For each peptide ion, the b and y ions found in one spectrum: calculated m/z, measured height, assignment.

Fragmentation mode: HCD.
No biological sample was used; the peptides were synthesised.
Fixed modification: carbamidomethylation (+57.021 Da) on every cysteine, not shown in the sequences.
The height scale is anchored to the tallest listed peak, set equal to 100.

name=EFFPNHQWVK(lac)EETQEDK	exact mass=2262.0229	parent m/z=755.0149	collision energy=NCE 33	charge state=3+
#m/z|Abundance|Ion
147.113|67|y1
262.140|40|y2
277.118|71|b2
391.182|17|y3
519.241|13|y4
539.749|8|y8^2+
620.289|45|y5
746.352|34|y11^2+
749.331|42|y6
878.374|100|y7
920.429|30|y14^2+
993.963|13|y15^2+
1067.497|20|y16^2+
1078.490|84|y8
1086.479|10|b8
1177.558|27|y9
1185.548|14|b9
1363.638|24|y10
1491.696|10|y11

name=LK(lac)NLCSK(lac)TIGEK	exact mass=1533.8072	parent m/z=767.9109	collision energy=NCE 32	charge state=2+
#m/z|Abundance|Ion
147.113|31|y1
276.155|5|y2
314.207|100|b2
333.177|43|y3
428.250|50|b3
446.261|23|y4
541.334|11|b4
547.309|29|y5
601.826|1|b9^2+
694.858|1|b11^2+
701.365|1|b5
747.425|7|y6
834.457|29|y7
1221.614|1|y10

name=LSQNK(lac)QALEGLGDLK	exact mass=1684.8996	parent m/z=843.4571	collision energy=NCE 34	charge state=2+
#m/z|Abundance|Ion
147.113|44|y1
201.123|11|b2
329.182|12|b3
602.351|100|y6
731.393|40|y7
786.915|75|y14^2+
842.437|12|b7
955.521|22|b8
1084.563|26|b9
1141.585|9|b10

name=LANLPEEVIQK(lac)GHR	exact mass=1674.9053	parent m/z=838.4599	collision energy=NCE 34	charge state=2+
#m/z|Abundance|Ion
175.119|13|y1
185.128|11|b2
299.171|49|b3
312.178|5|y2
369.199|6|y3
412.255|4|b4
455.267|1|y7^2+
519.788|1|y8^2+
569.315|5|y4
584.309|1|y9^2+
632.836|16|y10^2+
689.378|2|y11^2+
697.374|9|y5
810.458|12|y6
909.526|9|y7
1038.569|9|y8
1167.612|9|y9
1264.664|100|y10
1377.749|3|y11
1491.791|1|y12

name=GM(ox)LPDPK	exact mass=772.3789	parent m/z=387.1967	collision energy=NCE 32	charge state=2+
#m/z|Abundance|Ion
147.113|13|y1
205.064|58|b2
244.166|100|y2
285.168|1|y5^2+
318.148|14|b3
358.686|1|y6^2+
359.193|4|y3
415.201|1|b4
456.245|19|y4
530.228|2|b5
569.329|24|y5
716.365|1|y6

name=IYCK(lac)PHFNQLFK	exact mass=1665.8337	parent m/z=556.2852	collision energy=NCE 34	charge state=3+
#m/z|Abundance|Ion
147.113|19|y1
204.136|1|y3^2+
277.155|10|b2
294.181|25|y2
367.681|1|b5^2+
407.265|5|y3
467.251|18|y7^2+
515.777|16|y8^2+
535.324|4|y4
615.835|11|y9^2+
649.367|12|y5
796.435|22|y6
933.494|16|y7
1030.547|100|y8
1230.663|8|y9

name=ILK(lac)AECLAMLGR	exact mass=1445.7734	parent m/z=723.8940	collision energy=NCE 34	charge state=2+
#m/z|Abundance|Ion
175.119|100|y1
227.175|39|b2
232.140|57|y2
345.224|40|y3
427.292|92|b3
476.265|53|y4
498.329|9|b4
547.302|66|y5
660.386|40|y6
787.402|6|b6